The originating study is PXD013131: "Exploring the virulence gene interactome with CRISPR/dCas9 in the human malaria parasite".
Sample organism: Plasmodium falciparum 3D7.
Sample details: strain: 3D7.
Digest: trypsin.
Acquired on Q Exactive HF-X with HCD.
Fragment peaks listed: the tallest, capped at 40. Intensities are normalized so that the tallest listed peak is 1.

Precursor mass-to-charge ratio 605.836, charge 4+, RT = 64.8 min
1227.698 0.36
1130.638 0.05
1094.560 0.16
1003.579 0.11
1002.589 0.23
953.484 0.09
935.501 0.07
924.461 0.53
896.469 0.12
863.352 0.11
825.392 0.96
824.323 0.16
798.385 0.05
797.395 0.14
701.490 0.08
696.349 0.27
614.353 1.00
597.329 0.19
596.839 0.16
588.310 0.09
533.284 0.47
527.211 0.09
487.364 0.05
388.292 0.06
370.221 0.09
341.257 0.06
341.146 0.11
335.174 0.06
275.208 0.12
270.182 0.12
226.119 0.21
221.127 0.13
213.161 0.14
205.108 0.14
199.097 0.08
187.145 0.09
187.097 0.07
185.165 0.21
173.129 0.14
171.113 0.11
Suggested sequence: RVNYYEVLGVPQDADLTVIKK
Estimated confidence: very high, 99%
Chemical formula: C110H178N28O33; Monoisotopic mass: 2419.3111 Da; Bonds covered: 13 of 20; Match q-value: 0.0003; Species: Plasmodium falciparum; Measured neutral mass: 2419.315 Da; Order taken from the database: R1-N3, L8-G9, D13-D15, L16-T17
Assignments:
* 614.353 = y11++
* 825.392 = b6+
* 924.461 = b7+
* 533.284 = b4+
* 1227.698 = y11+
* 696.349 = b5+
* 1002.589 = y9+
* 226.119 = internal PQ
* 185.165 = internal VL-CO
* 1094.560 = b9+
* 797.395 = a6+
* 213.161 = internal VL
* 275.208 = y2+
* 896.469 = a7+
* 270.182 = internal VLG
* 171.113 = internal LG
* 341.146 = internal PQD
* 527.211 = internal PQDAD
* 370.221 = b3+
* 588.310 = b10-H2O++
* 701.490 = y6+
* 388.292 = y3+
* 341.257 = internal VIK
* 1130.638 = y10+
* 487.364 = y4+